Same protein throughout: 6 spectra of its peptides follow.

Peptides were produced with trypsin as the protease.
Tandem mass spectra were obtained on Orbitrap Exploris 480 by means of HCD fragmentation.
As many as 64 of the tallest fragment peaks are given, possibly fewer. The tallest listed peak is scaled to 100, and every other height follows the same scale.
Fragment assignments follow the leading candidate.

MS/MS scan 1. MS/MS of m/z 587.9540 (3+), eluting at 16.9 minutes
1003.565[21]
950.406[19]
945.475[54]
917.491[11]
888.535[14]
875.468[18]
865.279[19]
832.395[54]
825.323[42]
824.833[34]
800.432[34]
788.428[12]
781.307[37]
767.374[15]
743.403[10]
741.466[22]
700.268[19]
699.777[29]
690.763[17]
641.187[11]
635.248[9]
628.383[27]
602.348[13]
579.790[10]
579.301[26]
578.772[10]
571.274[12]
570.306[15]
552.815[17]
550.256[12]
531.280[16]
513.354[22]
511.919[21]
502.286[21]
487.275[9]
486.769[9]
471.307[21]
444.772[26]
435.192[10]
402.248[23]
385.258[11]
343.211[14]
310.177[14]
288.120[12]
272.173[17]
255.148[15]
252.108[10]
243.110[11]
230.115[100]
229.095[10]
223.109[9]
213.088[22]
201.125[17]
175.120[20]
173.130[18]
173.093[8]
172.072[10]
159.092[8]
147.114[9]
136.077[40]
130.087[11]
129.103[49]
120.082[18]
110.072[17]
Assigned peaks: y_1 +R (175.120) | y_2 +P (272.173) | y_3 +A (343.211) | y_4 +K (471.307) | y_5 +M (602.348) | y_6 +W (788.428) | y_7 +S (875.468) | y_12^2 (767.374) | y_12^3 (511.919) | y_13^3 +D (550.256) | y_2-NH3 (255.148) | b_7-H2O^2 (435.192) | a_2 (201.125) | immonium H (110.072) | immonium Y (136.077) | immonium W (159.092)
Hits:
#1 LDDKDHYSWMKAPR [secure]

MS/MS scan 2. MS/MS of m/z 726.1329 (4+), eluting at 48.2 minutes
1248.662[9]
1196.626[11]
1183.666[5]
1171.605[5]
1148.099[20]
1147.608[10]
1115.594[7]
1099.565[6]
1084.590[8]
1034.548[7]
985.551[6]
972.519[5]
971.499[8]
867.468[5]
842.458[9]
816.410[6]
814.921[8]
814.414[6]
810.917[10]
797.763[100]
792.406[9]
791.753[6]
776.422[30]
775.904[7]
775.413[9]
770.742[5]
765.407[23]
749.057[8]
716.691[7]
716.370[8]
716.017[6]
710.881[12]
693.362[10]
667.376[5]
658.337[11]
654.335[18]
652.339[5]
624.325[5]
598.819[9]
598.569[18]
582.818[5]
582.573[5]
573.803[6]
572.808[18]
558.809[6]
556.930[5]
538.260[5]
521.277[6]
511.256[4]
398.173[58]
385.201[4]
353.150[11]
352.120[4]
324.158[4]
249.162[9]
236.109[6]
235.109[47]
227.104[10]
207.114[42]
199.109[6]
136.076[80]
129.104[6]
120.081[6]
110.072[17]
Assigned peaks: y_4 (521.277) | y_5 +H (658.337) | y_7 +AL (842.458) | y_8 +E (971.499) | y_9 +L (1084.590) | y_10^2 +Y (624.325) | y_14^2 (814.414) | y_18^2 (1034.548) | y_20^2 +PE (1147.608) | y_20^3 (765.407) | y_21^3 +P (797.763) | b_2 +AY (235.109) | b_3 +Y (398.173) | b_4 +L (511.256) | y_1-H2O (129.104) | a_2 (207.114) | internal-PE-CO (199.109) | internal-PE (227.104) | internal-PPE (324.158) | immonium H (110.072) | immonium Y (136.076) | y_14^2 isotope (814.921)
Hits:
#1 AYYLPPEVDLIATAHYLEALHM(ox)QVK [secure]

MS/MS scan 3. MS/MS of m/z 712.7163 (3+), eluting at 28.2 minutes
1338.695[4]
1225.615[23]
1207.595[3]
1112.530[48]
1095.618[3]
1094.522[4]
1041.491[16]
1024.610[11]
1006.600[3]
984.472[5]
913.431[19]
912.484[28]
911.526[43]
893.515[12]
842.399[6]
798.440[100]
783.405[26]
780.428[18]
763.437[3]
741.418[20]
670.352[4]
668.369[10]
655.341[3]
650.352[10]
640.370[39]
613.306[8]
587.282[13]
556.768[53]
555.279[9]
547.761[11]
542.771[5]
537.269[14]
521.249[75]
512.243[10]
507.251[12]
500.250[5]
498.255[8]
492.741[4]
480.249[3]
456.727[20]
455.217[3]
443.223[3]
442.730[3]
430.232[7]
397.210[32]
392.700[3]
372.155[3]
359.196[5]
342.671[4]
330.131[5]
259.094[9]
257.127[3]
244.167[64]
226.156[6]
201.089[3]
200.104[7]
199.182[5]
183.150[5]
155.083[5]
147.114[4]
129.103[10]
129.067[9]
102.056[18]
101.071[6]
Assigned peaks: y_1 +K (147.114) | y_2 +P (244.167) | y_3 +D (359.196) | y_4 +A (430.232) | y_6 +PI (640.370) | y_7 +T (741.418) | y_8 +G (798.440) | y_9 +I (911.526) | y_10 +L (1024.610) | b_2 +GA (129.067) | b_3 +A (200.104) | b_4 +G (257.127) | b_5 +D (372.155) | b_6 +K (500.250) | b_7 +S (587.282) | b_8^2 +P (342.671) | b_9 +V (783.405) | b_10^2 +E (456.727) | b_11 +E (1041.491) | b_11^2 (521.249) | b_12 +A (1112.530) | b_12^2 (556.768) | b_13 +L (1225.615) | b_13^2 (613.306) | b_14 +I (1338.695) | y_1-H2O (129.103) | y_2-H2O (226.156) | y_8-H2O (780.428) | y_9-H2O (893.515) | y_10-H2O (1006.600) | y_13-H2O^2 (668.369) | b_11-H2O^2 (512.243) | b_12-H2O (1094.522) | b_12-H2O^2 (547.761) | b_13-H2O (1207.595) | a_2 (101.071) | internal-EA (201.089) | internal-EE (259.094) | internal-EEA (330.131) | internal-PIAD (397.210) | internal-PVEE (455.217) | immonium E (102.056)
Hits:
#1 GAAGDKSPVEEALIGTPIADPK [secure]

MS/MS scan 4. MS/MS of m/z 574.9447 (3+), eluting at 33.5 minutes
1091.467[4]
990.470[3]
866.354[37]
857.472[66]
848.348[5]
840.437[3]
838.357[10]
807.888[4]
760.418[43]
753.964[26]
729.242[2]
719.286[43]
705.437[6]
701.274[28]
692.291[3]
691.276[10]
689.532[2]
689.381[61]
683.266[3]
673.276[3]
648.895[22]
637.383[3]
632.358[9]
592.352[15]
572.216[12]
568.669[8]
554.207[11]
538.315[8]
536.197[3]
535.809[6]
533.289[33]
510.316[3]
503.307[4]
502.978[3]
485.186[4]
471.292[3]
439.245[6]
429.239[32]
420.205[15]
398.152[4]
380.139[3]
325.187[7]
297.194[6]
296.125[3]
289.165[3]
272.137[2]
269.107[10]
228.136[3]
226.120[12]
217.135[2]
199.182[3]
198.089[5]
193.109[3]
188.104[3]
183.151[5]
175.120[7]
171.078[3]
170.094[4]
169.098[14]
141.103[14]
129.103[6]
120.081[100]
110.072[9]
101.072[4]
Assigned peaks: y_1 +R (175.120) | y_2 +N (289.165) | y_3 +M (420.205) | y_4 +I (533.289) | y_5 +V (632.358) | y_6 +G (689.381) | y_7 +A (760.418) | y_8 +P (857.472) | y_8^2 (429.239) | b_2 +HM (269.107) | b_3 +E (398.152) | b_4 +S (485.186) | b_5 +S (572.216) | b_6 +F (719.286) | b_7 +F (866.354) | b_10 +PAG (1091.467) | y_2-NH3 (272.137) | y_8-NH3 (840.437) | b_3-H2O (380.139) | b_5-H2O (554.207) | b_6-H2O (701.274) | b_7-H2O (848.348) | a_7 (838.357) | internal-PA-CO (141.103) | internal-PA (169.098) | internal-PAG (226.120) | internal-AGV (228.136) | internal-PAGV (325.187) | immonium H (110.072) | immonium F (120.081)
Hits:
#1 HMESSFFPAGVIMNR [secure]

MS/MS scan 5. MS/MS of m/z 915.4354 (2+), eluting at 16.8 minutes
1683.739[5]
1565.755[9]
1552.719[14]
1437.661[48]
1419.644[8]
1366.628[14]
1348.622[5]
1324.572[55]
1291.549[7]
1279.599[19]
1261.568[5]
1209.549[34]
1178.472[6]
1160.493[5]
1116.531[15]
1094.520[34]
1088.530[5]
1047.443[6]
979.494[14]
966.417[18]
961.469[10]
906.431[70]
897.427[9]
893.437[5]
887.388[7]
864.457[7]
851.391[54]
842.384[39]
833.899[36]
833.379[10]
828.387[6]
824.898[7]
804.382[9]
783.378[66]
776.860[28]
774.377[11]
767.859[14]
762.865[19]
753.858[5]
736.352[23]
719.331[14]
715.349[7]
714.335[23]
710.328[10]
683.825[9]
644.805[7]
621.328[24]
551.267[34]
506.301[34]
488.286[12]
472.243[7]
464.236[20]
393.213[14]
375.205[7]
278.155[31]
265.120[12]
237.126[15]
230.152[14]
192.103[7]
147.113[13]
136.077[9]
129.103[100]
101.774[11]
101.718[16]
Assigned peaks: y_1 +K (147.113) | y_2 +M (278.155) | y_3 +W (464.236) | y_4 +S (551.267) | y_5 +Y (714.335) | y_6 +H (851.391) | y_7 +D (966.417) | y_8 +K (1094.520) | y_9 +D (1209.549) | y_10 +D (1324.572) | y_11 +L (1437.661) | y_11^2 (719.331) | y_12 +K (1565.755) | y_12^2 (783.378) | y_13^2 +T (833.899) | b_2 +YT (265.120) | b_3 +K (393.213) | b_4 +L (506.301) | b_5 +D (621.328) | b_6 +D (736.352) | b_7 +K (864.457) | b_8 +D (979.494) | b_9 +H (1116.531) | b_10 +Y (1279.599) | b_11 +S (1366.628) | b_11^2 (683.825) | b_12 +W (1552.719) | b_12^2 (776.860) | b_13 +M (1683.739) | b_13^2 (842.384) | y_1-H2O (129.103) | y_6-H2O (833.379) | y_11-H2O (1419.644) | y_11-H2O^2 (710.328) | y_12-H2O^2 (774.377) | y_13-H2O^2 (824.898) | b_3-H2O (375.205) | b_4-H2O (488.286) | b_8-H2O (961.469) | b_11-H2O (1348.622) | b_12-H2O^2 (767.859) | a_2 (237.126) | prec-H2O^2 (906.431) | internal-TK (230.152) | internal-KLDD (472.243) | immonium Y (136.077)
Hits:
#1 YTKLDDKDHYSWMK [secure]

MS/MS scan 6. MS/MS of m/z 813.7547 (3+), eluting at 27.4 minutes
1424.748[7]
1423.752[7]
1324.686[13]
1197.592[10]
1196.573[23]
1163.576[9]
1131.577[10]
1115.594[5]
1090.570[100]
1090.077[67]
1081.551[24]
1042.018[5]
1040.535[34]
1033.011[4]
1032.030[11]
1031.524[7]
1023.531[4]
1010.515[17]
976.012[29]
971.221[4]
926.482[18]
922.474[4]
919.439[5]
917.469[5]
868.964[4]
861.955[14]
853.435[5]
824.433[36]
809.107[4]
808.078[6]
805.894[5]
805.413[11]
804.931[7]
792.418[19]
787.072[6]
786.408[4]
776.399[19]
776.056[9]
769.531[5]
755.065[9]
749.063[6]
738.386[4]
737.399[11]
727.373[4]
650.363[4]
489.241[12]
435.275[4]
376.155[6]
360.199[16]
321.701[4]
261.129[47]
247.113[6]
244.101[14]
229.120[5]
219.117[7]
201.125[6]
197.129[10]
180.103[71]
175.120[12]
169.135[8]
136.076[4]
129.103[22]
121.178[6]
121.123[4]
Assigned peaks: y_1 +R (175.120) | y_3 +LF (435.275) | y_5 +SQ (650.363) | y_6 +S (737.399) | y_7 +S (824.433) | y_8 +W (1010.515) | y_9 +A (1081.551) | y_10 +D (1196.573) | y_11 +K (1324.686) | y_12 +V (1423.752) | y_14^2 +GK (804.931) | y_15^2 +N (861.955) | y_16^2 +E (926.482) | y_17^2 +V (976.012) | y_18^2 +E (1040.535) | y_19^2 +V (1090.077) | y_20^2 +M(ox) (1163.576) | y_20^3 (776.056) | b_2 +IM(ox) (261.129) | b_3 +V (360.199) | b_4 +E (489.241) | b_10 (1115.594) | y_15-NH3^2 (853.435) | y_16-H2O^2 (917.469) | y_18-H2O^2 (1031.524) | y_18-NH3^2 (1032.030) | b_2-CH4SO (197.129) | prec-CH4SO^3 (792.418) | prec-NH3^3 (808.078) | internal-VE-CO (201.125) | internal-M(ox)V-CO (219.117) | internal-VE (229.120) | internal-M(ox)V (247.113) | internal-M(ox)VE (376.155) | y_19^2 isotope (1090.570) | y_12 isotope (1424.748)
Hits:
#1 IM(ox)VEVENGKVKDAWSSSQLFR [secure]

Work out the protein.
Periplasmic [NiFe] hydrogenase large subunit (C3Y92_13770, A0A4V0YR16, Solidesulfovibrio carbinolicus).

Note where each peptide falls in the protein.
IMVEVENGKVKDAWSSSQLFR (30-50), AYYLPPEVDLIATAHYLEALHMQVK (190-214), HMESSFFPAGVIMNR (305-319), YTKLDDKDHYSWMK (359-372), LDDKDHYSWMKAPR (362-375), GAAGDKSPVEEALIGTPIADPK (507-528).

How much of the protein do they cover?
Coverage 18% (100/564 residues).